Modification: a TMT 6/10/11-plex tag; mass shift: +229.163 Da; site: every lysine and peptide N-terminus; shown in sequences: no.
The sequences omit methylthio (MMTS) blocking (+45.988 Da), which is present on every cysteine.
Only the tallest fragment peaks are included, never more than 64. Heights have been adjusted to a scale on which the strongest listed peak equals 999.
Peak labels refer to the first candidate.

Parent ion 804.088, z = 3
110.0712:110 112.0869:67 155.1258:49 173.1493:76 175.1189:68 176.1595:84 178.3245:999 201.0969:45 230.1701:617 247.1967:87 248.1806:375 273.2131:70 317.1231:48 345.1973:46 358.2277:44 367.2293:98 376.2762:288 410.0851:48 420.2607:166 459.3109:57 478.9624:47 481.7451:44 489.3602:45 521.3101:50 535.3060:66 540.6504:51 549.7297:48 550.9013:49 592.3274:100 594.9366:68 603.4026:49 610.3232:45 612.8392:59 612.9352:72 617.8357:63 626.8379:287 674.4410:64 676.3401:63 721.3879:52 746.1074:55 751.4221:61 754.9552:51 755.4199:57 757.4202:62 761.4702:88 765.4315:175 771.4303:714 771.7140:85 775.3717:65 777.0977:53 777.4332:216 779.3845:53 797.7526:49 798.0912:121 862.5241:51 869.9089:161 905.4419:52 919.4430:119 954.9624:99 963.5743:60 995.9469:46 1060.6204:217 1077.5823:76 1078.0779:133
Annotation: 376.2762 is y1 | 489.3602 is y2 | 603.4026 is y3 | 674.4410 is y4 | 761.4702 is y5 | 862.5241 is y6 | 963.5743 is y7 | 1060.6204 is y8 | 367.2293 is b1 | 420.2607 is b3²⁺ | 535.3060 is b5²⁺ | 592.3274 is b6²⁺ | 626.8379 is b7-H3PO4²⁺ | 771.4303 is precursor-H3PO4³⁺ | 798.0912 is precursor-H2O³⁺ | 110.0712 is H immonium | 230.1701 is whole tag
Top hit: HKDTENS[Phospho]PTTSANLK
Probability correct: 99%
Molecular formula: C91[13C]12H172N24[15N]3O36P
From protein: Breast carcinoma-amplified sequence 1 homolog (Bcas1, Q80YN3)
Residues: 354-368
Species: Mus musculus

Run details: The analysed material came from Mus musculus. Conditions of this sample: strain: C57BL/6J; material: quadriceps muscle; extract: TiO2 phosphopeptide enrichment (acetyl-lysine flow-through); sex: male; mixed groups: young, aged, aged + Corylin, pooled reference. Proteolytic enzyme: trypsin. Recorded on Orbitrap Fusion Lumos.